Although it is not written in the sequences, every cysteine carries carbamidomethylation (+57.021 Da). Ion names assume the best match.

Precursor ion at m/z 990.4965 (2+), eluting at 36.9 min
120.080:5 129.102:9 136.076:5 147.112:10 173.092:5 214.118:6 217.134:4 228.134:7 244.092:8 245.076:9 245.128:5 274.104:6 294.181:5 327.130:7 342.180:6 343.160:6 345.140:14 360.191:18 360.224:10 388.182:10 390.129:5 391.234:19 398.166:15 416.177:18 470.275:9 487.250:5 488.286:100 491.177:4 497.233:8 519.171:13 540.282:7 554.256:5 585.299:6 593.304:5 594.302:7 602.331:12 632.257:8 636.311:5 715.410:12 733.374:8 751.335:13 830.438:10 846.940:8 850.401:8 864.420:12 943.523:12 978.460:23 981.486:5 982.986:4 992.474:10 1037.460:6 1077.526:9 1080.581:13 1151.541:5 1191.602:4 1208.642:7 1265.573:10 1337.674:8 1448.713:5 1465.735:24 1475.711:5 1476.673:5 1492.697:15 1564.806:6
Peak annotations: y(1) (147.112), y(2) (294.181), y(3) (391.234), y(4) (488.286), y(5) (602.331), y(6) (715.410), y(7) (830.438), y(8) (943.523), y(9) (1080.581), y(10) (1208.642), y(11) (1337.674), y(13) (1465.735), y(13)²⁺ (733.374), y(14) (1564.806), y(16)²⁺ (846.940), b(2) (173.092), b(4) (345.140), b(5) (416.177), b(11) (1037.460), b(13) (1265.573), b(15) (1492.697), y(1)-H2O (129.102), y(4)-H2O (470.275), y(5)-NH3 (585.299), y(10)-NH3 (1191.602), y(13)-NH3 (1448.713), b(4)-H2O (327.130), b(5)-H2O (398.166), b(6)-H2O (497.233), b(7)-H2O (554.256), a(5) (388.182), p-H2O²⁺ (981.486), int. PF-CO (217.134), int. IN (228.134), int. DGA (244.092), int. PF (245.128), int. TDG (274.104), int. PPF (342.180), int. DIN (343.160), imm F (120.080)
Top hit: ATDGAVGAEQHLDINPPFK (secure, 99%)
Mods: none
Molecular formula: C87H134N24O29
Calculated monoisotopic mass: 1978.9749 Da
Matched intensity: 69%
Peptide ends: one end was not made by the enzyme
Residues the ladder does not order: A1-T2, G7-A8

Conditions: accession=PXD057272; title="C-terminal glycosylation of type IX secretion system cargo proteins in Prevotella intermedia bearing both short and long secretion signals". organism=Prevotella intermedia ATCC 25611 = DSM 20706. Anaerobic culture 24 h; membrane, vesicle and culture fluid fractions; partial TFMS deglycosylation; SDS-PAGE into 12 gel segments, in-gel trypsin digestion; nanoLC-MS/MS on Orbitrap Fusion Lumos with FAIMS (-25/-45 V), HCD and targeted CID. The protein sample was treated with trypsin for digestion. Instrument for these spectra: Orbitrap Fusion Lumos.